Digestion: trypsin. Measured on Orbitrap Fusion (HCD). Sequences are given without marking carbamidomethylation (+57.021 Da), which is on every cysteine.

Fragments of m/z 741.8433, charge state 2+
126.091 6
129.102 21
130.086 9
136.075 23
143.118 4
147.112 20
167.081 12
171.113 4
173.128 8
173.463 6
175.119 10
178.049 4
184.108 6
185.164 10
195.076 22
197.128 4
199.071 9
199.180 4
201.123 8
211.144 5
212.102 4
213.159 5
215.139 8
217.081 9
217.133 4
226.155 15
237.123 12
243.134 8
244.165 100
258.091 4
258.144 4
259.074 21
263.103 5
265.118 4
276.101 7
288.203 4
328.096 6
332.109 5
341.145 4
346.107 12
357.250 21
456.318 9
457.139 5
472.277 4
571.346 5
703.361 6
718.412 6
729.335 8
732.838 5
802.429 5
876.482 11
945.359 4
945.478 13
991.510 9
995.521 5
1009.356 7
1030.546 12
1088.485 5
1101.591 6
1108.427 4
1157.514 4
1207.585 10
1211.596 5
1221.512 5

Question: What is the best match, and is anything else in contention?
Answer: {"QM[Oxidation]SEDGTFDVLPK": 0.99}

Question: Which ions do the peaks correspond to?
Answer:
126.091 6 none
129.102 21 y1-H2O
130.086 9 y1-NH3
136.075 23 none
143.118 4 none
147.112 20 y1
167.081 12 none
171.113 4 none
173.128 8 none
173.463 6 none
175.119 10 none
178.049 4 none
184.108 6 none
185.164 10 internal VL-CO
195.076 22 none
197.128 4 none
199.071 9 internal SE-H2O
199.180 4 none
201.123 8 none
211.144 5 internal LP
212.102 4 b2-CH4SO
213.159 5 internal VL
215.139 8 none
217.081 9 internal SE
217.133 4 none
226.155 15 y2-H2O
237.123 12 none
243.134 8 none
244.165 100 y2
258.091 4 b2-H2O
258.144 4 none
259.074 21 b2-NH3
263.103 5 internal FD
265.118 4 none
276.101 7 b2
288.203 4 none
328.096 6 none
332.109 5 internal SED
341.145 4 none
346.107 12 b3-NH3
357.250 21 y3
456.318 9 y4
457.139 5 none
472.277 4 none
571.346 5 y5
703.361 6 none
718.412 6 y6
729.335 8 none
732.838 5 p-H2O 2+
802.429 5 y7-NH3
876.482 11 y8
945.359 4 none
945.478 13 none
991.510 9 y9
995.521 5 none
1009.356 7 b9-H2O
1030.546 12 none
1088.485 5 none
1101.591 6 none
1108.427 4 b10-H2O
1157.514 4 none
1207.585 10 y11
1211.596 5 none
1221.512 5 b11-H2O

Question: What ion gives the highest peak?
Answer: That peak, m/z 244.165, is y2: the last 2 residues (PK), charge 1+.

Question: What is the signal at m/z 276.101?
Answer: m/z 276.101 represents b2, namely the first 2 residues (QM), charge 1+.

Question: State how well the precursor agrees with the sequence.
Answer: Calculated m/z 741.8427 implies an error of +0.8 ppm.

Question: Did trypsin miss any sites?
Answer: Zero missed sites.